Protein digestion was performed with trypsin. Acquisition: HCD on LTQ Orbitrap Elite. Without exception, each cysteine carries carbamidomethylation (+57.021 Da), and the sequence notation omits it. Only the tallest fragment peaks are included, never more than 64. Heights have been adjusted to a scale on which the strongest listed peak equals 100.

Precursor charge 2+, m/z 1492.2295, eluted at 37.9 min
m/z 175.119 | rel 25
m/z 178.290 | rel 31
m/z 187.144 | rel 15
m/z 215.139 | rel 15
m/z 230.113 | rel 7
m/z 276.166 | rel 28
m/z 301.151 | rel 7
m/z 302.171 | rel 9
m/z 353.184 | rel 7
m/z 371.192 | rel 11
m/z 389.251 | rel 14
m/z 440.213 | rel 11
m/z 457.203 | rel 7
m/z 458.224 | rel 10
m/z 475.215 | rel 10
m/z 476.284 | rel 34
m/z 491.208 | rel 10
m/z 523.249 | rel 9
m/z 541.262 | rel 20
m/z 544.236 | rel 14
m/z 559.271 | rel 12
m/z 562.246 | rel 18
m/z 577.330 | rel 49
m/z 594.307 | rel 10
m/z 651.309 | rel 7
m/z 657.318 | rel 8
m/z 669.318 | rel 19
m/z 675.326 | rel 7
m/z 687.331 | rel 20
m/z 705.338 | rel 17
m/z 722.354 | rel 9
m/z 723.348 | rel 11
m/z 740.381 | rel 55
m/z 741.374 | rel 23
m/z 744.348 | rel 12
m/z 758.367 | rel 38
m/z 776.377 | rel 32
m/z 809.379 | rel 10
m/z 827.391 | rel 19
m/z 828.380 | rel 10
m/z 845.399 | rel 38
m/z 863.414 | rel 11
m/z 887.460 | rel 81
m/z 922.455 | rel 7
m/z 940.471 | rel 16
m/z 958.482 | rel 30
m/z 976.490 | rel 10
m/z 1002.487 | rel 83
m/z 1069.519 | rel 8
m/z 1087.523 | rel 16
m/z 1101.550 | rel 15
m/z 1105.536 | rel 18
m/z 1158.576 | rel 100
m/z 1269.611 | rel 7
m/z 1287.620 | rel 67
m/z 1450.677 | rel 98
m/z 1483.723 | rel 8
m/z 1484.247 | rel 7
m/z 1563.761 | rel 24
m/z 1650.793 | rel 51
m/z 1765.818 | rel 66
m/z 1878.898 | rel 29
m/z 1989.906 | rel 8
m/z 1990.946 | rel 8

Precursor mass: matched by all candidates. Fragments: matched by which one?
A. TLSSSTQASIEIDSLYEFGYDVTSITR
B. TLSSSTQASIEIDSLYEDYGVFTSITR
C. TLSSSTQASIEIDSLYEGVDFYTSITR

Option C, TLSSSTQASIEIDSLYEGVDFYTSITR.

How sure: secure, 99%
Peak annotations: 1158.576 y10 | 1450.677 y12 | 1002.487 y8 | 887.460 y7 | 1287.620 y11 | 1765.818 y15 | 740.381 y6 | 1650.793 y14 | 577.330 y5 | 845.399 b9-H2O | 758.367 b8-H2O | 476.284 y4 | 776.377 b8 | 958.482 b10-H2O | 1878.898 y16 | 276.166 y2 | 175.119 y1 | 1563.761 y13 | 687.331 b7-H2O | 1105.536 b11 | 705.338 b7 | 1087.523 b11-H2O | 215.139 b2 | 1101.550 y9 | 187.144 a2 | 389.251 y3 | 559.271 b6-H2O | 863.414 b9 | 371.192 b4-H2O | 458.224 b5-H2O | 976.490 b10 | 302.171 b3 | 1990.946 y17-NH3 | 1483.723 prec-NH3++ | 1269.611 y11-H2O | 230.113 int TQ | 301.151 int TQA